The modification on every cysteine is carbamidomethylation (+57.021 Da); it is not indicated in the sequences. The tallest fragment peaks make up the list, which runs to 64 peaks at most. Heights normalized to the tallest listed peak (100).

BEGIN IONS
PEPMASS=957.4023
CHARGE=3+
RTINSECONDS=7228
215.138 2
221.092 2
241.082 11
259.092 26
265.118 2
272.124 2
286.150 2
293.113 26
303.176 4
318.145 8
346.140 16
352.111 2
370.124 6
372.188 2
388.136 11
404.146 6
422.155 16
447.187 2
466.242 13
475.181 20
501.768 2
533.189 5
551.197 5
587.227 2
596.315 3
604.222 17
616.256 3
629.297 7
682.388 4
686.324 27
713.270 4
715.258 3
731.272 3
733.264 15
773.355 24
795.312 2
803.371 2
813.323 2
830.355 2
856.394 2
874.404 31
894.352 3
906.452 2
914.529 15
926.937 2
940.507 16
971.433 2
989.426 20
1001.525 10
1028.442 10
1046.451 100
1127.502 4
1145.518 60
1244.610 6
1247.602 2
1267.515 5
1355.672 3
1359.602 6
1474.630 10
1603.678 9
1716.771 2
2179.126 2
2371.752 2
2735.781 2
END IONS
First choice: (-17.03)-QAYEEEYGSNLEDDVVGDTSGYYQR
Estimated probability: 0.99
Mods: cyclisation to pyroglutamate on the N-terminus
Source protein: Annexin A5 (Anxa5, P14668)
Order not fixed by the main ion series: Q1-Y3, Y7-N10, D14-V15, Q24-R25
Explained peaks:
1046.451  y9
1145.518  y10
874.404  y7
686.324  y5
293.113  internal YE
259.092  internal EE
773.355  y6
475.181  b4
989.426  y8
604.222  b5
422.155  internal YEE
346.140  b3
733.264  b6
466.242  y3
241.082  internal EE-H2O
388.136  internal EEE
1474.630  y13
1028.442  y9-H2O
1603.678  y14
318.145  a3
629.297  y4
404.146  internal YEE-H2O
1359.602  y12
370.124  internal EEE-H2O
1267.515  b11
551.197  internal YEEE
303.176  y2
1127.502  y10-H2O
715.258  b6-H2O
1716.771  y15
447.187  a4
856.394  y7-H2O
272.124  internal VGD
221.092  internal YG
372.188  internal GSNL
265.118  internal YE-CO
286.150  y2-NH3

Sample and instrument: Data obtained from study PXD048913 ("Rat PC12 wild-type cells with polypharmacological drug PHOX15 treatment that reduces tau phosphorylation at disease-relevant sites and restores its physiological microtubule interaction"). In terms of species, the sample is from Rattus norvegicus. The digestion used trypsin. Data acquired on Q Exactive.